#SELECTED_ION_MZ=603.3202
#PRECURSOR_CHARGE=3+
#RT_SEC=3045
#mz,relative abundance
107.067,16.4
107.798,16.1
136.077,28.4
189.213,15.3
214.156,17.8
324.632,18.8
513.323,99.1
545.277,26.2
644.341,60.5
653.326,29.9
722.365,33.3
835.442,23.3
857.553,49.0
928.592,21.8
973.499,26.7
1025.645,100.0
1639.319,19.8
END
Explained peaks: 722.365 is y5+, 835.442 is y6+, 545.277 is b5+, 644.341 is b6+, 973.499 is b9+
Putative peptide: RSAETVLTDLFDWVR
Confidence: probable, 90%
Could also be: none
Mods: none | Error: +6.8 ppm | Share of listed intensity explained: 28% | Cleavages seen: 4 of 14 | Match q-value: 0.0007 | Precursor neutral mass: 1806.939 Da | Stretches of unproven order: R1-T5, L7-D9, F11-R15

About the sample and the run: Recorded for this sample: material: cells; genotype: wild type; treatment: electron donor: methanol; dose: 20 mM; medium: sulfate basal medium with cobalt and vitamin B12; time: mid-exponential phase. Peptides were generated by digestion with trypsin. MS2 spectra: HCD, acquired on Orbitrap Exploris 480.